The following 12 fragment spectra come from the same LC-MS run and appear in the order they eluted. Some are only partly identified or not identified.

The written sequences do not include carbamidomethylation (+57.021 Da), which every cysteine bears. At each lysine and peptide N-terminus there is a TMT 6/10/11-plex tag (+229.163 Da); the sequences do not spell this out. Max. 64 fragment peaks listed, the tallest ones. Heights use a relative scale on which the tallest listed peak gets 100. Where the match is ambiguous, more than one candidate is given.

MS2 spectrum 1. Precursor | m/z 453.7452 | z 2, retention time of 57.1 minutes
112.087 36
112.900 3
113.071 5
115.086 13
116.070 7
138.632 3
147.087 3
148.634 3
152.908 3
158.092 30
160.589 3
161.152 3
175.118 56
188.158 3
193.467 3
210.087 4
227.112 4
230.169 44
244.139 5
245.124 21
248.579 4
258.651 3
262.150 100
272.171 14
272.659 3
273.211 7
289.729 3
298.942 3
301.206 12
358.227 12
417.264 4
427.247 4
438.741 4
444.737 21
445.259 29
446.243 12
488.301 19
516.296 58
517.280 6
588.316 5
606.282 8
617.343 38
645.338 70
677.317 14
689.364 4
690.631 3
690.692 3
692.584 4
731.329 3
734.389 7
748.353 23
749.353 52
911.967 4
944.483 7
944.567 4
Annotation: 112.09 is immonium R-NH3, 158.09 is y1-NH3, 175.12 is y1, 230.17 is cleaved tag, 244.14 is y2-H2O, 245.12 is y2-NH3, 262.15 is y2, 273.21 is a1, 301.21 is b1, 358.23 is b2, 417.26 is a3, 427.25 is b3-H2O, 444.74 is precursor-H2O²⁺, 445.26 is b3, 488.30 is a4, 516.30 is b4, 606.28 is y6, 617.34 is a5, 645.34 is b5
Top candidate: AGSAESR - fairly confident, 85%
Mods: only the fixed ones
Calculated mass: 905.4769 Da
Backbone bonds with an ion: 6 of 6
Order not shown by the fragments: none

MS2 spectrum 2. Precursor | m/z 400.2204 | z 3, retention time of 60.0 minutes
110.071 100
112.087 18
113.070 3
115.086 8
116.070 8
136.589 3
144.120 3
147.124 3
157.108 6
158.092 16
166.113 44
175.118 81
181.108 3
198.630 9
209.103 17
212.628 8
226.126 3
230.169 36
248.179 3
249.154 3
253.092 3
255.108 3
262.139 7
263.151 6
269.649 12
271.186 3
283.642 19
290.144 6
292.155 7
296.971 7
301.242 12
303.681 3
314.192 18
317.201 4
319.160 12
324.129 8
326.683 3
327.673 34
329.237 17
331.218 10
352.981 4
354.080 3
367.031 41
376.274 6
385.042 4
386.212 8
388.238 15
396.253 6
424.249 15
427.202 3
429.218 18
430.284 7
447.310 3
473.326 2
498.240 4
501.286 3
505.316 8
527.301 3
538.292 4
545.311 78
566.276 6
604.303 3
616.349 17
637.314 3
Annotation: 110.07 is immonium H, 112.09 is immonium R-NH3, 157.11 is y1-H2O, 158.09 is y1-NH3, 166.11 is y2²⁺, 175.12 is y1, 181.11 is int. AH-CO, 209.10 is int. AH, 230.17 is cleaved tag, 253.09 is int. HD, 283.64 is y4-NH3²⁺, 292.16 is y4²⁺, 301.24 is a1, 314.19 is y2-NH3, 319.16 is y5-NH3²⁺, 324.13 is int. DAH, 327.67 is y5²⁺, 329.24 is b1, 331.22 is y2, 427.20 is y7-NH3²⁺, 429.22 is y3-NH3, 430.28 is b2, 527.30 is b3-H2O, 545.31 is b3, 566.28 is y4-NH3, 616.35 is b4, 637.31 is y5-NH3
Top candidate: VTDAHDRR - leaning, 80%

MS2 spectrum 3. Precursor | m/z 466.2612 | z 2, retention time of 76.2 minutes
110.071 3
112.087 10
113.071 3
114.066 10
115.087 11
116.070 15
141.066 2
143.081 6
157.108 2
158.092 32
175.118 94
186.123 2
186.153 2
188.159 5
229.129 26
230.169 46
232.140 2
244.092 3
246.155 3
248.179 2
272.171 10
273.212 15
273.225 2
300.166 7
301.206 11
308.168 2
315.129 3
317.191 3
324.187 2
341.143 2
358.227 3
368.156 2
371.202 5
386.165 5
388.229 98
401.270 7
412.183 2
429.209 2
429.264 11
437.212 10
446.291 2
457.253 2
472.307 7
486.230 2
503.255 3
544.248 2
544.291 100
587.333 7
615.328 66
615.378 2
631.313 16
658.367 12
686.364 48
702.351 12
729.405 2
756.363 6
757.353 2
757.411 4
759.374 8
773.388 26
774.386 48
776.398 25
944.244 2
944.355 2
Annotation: 112.09 is immonium R-NH3, 115.09 is int. AA-CO, 143.08 is int. AA, 157.11 is y1-H2O, 158.09 is y1-NH3, 175.12 is y1, 229.13 is y2-NH3, 230.17 is cleaved tag, 244.09 is int. GAD, 246.16 is y2, 273.21 is a1, 300.17 is y3-NH3, 301.21 is b1, 315.13 is int. GADA, 317.19 is y3, 358.23 is b2, 371.20 is y4-NH3, 388.23 is y4, 401.27 is a3, 429.26 is b3, 457.25 is precursor-H2O²⁺, 486.23 is y5-NH3, 503.26 is y5, 544.29 is b4, 587.33 is a5, 615.33 is b5, 631.31 is y7, 658.37 is a6, 686.36 is b6
Top candidate: AGADAAAR - confident, 98%
Mods: only the fixed ones
Calculated mass: 930.5086 Da
Backbone bonds with an ion: 7 of 7
Order not shown by the fragments: none

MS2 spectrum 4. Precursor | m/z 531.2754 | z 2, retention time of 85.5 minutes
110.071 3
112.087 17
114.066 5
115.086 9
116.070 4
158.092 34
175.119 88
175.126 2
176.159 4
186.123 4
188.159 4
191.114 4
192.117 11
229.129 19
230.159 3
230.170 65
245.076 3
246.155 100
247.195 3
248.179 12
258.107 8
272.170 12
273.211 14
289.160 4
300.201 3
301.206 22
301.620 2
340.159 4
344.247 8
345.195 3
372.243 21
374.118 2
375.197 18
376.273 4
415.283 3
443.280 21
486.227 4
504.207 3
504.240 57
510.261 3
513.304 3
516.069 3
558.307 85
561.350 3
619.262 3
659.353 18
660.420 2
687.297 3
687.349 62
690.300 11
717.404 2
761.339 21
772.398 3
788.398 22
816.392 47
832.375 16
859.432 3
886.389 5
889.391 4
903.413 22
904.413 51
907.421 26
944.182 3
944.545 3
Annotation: 112.09 is immonium R-NH3, 158.09 is y1-NH3, 175.12 is y1, 229.13 is y2-NH3, 230.17 is cleaved tag, 245.08 is int. DE, 246.16 is y2, 258.11 is int. AAD, 273.21 is a1, 301.21 is b1, 301.62 is y5-NH3²⁺, 344.25 is a2, 372.24 is b2, 374.12 is int. DEE, 375.20 is y3, 415.28 is a3, 443.28 is b3, 486.23 is y4-H2O, 504.24 is y4, 558.31 is b4, 619.26 is y5, 659.35 is a5, 687.35 is b5, 690.30 is y6, 761.34 is y7, 788.40 is a6, 816.39 is b6
Top candidate: AAADEEAR - confident, 98%
Mods: only the fixed ones
Calculated mass: 1060.5352 Da
Backbone bonds with an ion: 7 of 7
Order not shown by the fragments: none

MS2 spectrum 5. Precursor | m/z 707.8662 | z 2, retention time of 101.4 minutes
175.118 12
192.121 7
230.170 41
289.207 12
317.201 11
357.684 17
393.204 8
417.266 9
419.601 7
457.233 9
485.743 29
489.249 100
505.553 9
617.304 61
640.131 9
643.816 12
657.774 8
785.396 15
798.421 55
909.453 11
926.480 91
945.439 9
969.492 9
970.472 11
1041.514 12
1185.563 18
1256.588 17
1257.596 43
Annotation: 175.12 is y1, 230.17 is cleaved tag, 289.21 is a1, 317.20 is b1, 489.25 is b3, 617.30 is b4, 785.40 is b6, 798.42 is y10, 909.45 is y11-NH3, 926.48 is y11, 970.47 is b9, 1041.51 is b10
Top candidate: SGDQPAAGGAAAGR - fairly confident, 95%
Mods: only the fixed ones
Calculated mass: 1413.7163 Da
Backbone bonds with an ion: 7 of 13
Order not shown by the fragments: G2-D3, P5-A6, A7-G9, A11-G13

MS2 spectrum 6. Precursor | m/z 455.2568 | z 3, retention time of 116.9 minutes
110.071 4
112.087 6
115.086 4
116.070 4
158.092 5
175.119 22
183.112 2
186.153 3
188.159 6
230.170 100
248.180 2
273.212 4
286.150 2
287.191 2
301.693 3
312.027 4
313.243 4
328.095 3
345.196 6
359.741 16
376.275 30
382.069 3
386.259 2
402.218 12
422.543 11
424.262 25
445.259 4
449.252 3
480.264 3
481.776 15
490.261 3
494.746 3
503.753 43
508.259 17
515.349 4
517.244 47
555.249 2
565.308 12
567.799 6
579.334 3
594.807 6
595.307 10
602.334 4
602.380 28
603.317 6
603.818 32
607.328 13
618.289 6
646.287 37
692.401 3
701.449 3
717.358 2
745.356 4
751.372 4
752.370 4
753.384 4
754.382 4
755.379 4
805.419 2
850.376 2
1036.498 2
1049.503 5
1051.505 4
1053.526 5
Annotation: 112.09 is immonium R-NH3, 230.17 is cleaved tag, 287.19 is b1, 301.69 is y3-NH3²⁺, 359.74 is y4²⁺, 376.28 is y1, 402.22 is b2, 424.26 is y5²⁺, 449.25 is precursor-H2O³⁺, 481.78 is y6²⁺, 494.75 is b7²⁺, 515.35 is y2-NH3, 517.24 is b3, 602.38 is y3-NH3, 618.29 is a4, 646.29 is b4, 701.45 is y4-NH3, 717.36 is a5, 745.36 is b5
Top candidate: GDDEVSRK - fairly confident, 90%
Mods: only the fixed ones
Calculated mass: 1362.7509 Da
Backbone bonds with an ion: 6 of 7
Order not shown by the fragments: S6-R7

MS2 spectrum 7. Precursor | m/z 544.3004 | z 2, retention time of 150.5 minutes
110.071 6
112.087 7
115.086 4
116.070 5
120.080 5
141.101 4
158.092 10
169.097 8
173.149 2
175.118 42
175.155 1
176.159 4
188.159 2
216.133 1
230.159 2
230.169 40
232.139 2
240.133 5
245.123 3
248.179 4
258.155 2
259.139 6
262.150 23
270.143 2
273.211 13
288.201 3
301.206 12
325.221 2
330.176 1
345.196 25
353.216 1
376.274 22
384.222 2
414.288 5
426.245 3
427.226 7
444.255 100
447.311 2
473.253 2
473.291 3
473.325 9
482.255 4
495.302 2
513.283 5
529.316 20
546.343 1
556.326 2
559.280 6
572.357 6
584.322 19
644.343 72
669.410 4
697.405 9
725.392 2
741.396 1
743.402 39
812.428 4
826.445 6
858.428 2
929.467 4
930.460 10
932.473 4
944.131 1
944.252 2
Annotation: 112.09 is immonium R-NH3, 141.10 is int. PA-CO, 158.09 is y1-NH3, 169.10 is int. PA, 175.12 is y1, 230.17 is cleaved tag, 258.16 is y2-H2O, 259.14 is y2-NH3, 270.14 is int. PAT, 273.21 is a1, 301.21 is b1, 330.18 is y3-NH3, 414.29 is b2, 426.25 is y4-H2O, 427.23 is y4-NH3, 444.26 is y4, 529.32 is b3, 559.28 is y5, 644.34 is b4, 741.40 is b5, 812.43 is b6
Top candidate: ALDDPATR - fairly confident, 95%
Mods: only the fixed ones
Calculated mass: 1086.5872 Da
Backbone bonds with an ion: 7 of 7
Order not shown by the fragments: none
Further peaks fit a co-eluting peptide: DPAAIESR (2+), giving 262.15 is y2, 513.28 is b3, 584.32 is b4, 697.41 is b5, 743.40 is y7, 826.45 is b6

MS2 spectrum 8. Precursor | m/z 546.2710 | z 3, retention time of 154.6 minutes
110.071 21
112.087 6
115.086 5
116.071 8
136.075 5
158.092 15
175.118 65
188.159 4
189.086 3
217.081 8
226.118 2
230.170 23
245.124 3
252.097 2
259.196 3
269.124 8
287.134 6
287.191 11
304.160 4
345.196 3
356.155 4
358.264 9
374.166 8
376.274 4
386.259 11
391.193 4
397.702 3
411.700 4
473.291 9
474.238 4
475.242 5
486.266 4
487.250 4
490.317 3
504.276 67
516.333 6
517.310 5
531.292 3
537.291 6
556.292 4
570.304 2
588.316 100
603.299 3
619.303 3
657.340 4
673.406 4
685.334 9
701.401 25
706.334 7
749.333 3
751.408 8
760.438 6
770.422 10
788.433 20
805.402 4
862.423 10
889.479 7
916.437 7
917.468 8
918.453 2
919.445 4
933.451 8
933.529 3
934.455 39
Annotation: none made
Top candidate: not identified

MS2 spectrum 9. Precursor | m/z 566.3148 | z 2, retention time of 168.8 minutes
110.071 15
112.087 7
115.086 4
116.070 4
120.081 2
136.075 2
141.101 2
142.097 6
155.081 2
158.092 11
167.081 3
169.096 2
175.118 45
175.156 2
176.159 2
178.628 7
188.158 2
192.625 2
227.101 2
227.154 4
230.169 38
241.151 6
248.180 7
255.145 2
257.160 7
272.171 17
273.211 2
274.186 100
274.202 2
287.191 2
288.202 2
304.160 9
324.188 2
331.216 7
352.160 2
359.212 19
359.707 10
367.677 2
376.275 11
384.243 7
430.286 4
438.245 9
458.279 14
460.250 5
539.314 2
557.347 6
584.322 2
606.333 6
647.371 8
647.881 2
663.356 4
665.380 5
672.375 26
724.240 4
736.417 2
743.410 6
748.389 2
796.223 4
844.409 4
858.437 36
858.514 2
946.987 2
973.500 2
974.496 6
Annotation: 112.09 is immonium R-NH3, 158.09 is y1-NH3, 175.12 is y1, 230.17 is cleaved tag, 257.16 is y2-NH3, 274.19 is y2, 331.22 is a1, 359.21 is b1, 430.29 is a2, 458.28 is b2, 460.25 is y4, 557.35 is b3, 672.38 is b4, 743.41 is b5, 858.44 is b6
Top candidate: EVVDADVR - fairly confident, 95%
Mods: only the fixed ones
Calculated mass: 1130.6134 Da
Backbone bonds with an ion: 7 of 7
Order not shown by the fragments: none

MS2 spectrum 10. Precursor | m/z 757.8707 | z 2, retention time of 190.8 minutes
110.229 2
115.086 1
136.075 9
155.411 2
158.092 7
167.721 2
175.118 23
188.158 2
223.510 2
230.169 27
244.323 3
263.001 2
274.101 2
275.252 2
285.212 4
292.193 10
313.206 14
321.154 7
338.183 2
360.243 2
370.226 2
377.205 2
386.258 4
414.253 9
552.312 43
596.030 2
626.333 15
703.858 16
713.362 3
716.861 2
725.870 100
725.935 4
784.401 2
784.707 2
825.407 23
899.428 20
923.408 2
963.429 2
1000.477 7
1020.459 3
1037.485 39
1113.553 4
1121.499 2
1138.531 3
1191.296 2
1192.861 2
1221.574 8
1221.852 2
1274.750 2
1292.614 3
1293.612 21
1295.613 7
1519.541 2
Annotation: 136.08 is immonium Y, 158.09 is y1-NH3, 175.12 is y1, 230.17 is cleaved tag, 274.10 is int. DSA, 321.15 is y2-NH3, 338.18 is y2, 377.21 is b1, 414.25 is b2-CH4SO, 552.31 is y4, 626.33 is b4-CH4SO, 713.36 is b5-CH4SO, 725.87 is precursor-CH4SO²⁺, 784.40 is b6-CH4SO, 825.41 is y7, 899.43 is b7-CH4SO, 923.41 is y8-NH3, 963.43 is b7, 1000.48 is b8-CH4SO, 1020.46 is y9-NH3, 1037.49 is y9, 1113.55 is b9-CH4SO, 1121.50 is y10-NH3, 1138.53 is y10
Top candidate: M(ox)TPDSADTLYR - leaning, 80%

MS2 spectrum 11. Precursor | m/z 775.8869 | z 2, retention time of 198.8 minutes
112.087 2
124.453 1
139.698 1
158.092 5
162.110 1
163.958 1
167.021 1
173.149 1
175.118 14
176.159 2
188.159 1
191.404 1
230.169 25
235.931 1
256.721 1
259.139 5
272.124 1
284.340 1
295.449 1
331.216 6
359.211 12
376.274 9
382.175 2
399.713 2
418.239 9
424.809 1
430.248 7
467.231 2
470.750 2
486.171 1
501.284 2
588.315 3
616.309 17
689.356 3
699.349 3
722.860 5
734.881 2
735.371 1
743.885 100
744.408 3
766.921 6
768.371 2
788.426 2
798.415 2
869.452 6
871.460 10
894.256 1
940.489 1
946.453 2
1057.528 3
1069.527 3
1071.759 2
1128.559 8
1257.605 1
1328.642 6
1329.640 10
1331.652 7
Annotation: 112.09 is immonium R-NH3, 158.09 is y1-NH3, 175.12 is y1, 230.17 is cleaved tag, 259.14 is y2-NH3, 272.12 is int. AAE, 331.22 is a1, 359.21 is b1, 418.24 is y4, 430.25 is b2, 501.28 is b3, 588.32 is a4, 616.31 is b4, 689.36 is y7, 699.35 is b5-CH4SO, 743.89 is precursor-CH4SO²⁺, 788.43 is y8, 798.42 is b6-CH4SO, 869.45 is b7-CH4SO, 871.46 is y9-CH4SO, 940.49 is b8-CH4SO, 1057.53 is y11-CH4SO, 1069.53 is b9-CH4SO, 1128.56 is y12-CH4SO
Top candidate: EAADM(ox)VAAEAATR - fairly confident, 90%
Mods: oxidation on M5
Calculated mass: 1549.7609 Da
Backbone bonds with an ion: 8 of 12
Order not shown by the fragments: A7-E9, A10-T12

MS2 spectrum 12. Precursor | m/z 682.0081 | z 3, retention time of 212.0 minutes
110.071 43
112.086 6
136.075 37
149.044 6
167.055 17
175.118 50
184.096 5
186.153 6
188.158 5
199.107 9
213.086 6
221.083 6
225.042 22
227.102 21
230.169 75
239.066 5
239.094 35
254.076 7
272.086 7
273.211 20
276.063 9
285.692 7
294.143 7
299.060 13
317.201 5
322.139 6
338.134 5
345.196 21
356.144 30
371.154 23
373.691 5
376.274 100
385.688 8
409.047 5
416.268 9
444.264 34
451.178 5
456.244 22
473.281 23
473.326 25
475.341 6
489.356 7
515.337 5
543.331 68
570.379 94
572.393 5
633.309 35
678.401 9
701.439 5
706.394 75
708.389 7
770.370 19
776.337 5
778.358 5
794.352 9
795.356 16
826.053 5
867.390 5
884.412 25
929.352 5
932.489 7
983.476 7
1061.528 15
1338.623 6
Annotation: 110.07 is immonium H, 112.09 is immonium R-NH3, 136.08 is immonium Y, 175.12 is y1, 199.11 is int. PE-CO, 227.10 is int. PE, 230.17 is cleaved tag, 317.20 is a1, 338.13 is int. PEE-H2O, 345.20 is b1, 356.14 is int. PEE, 385.69 is y7²⁺, 416.27 is a2, 444.26 is b2, 473.28 is y5, 515.34 is a3, 543.33 is b3, 633.31 is y6, 678.40 is a4, 706.39 is b4, 770.37 is y7, 867.39 is y8-NH3, 884.41 is y8, 932.49 is b6, 983.48 is y9, 1061.53 is b7, 1338.62 is y12
Top candidate: DVVYPEEVNHCAAGVR - confident, 99%
Mods: only the fixed ones
Calculated mass: 2043.0047 Da
Backbone bonds with an ion: 11 of 15
Order not shown by the fragments: P5-E6, A12-V15

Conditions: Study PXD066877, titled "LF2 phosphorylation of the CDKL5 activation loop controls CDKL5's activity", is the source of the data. The sample comes from Chlamydomonas reinhardtii. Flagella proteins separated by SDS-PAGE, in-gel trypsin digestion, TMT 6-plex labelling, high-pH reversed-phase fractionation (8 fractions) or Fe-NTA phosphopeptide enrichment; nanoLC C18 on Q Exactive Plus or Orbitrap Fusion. Proteins were proteolysed with trypsin. Peptide fragmentation: HCD.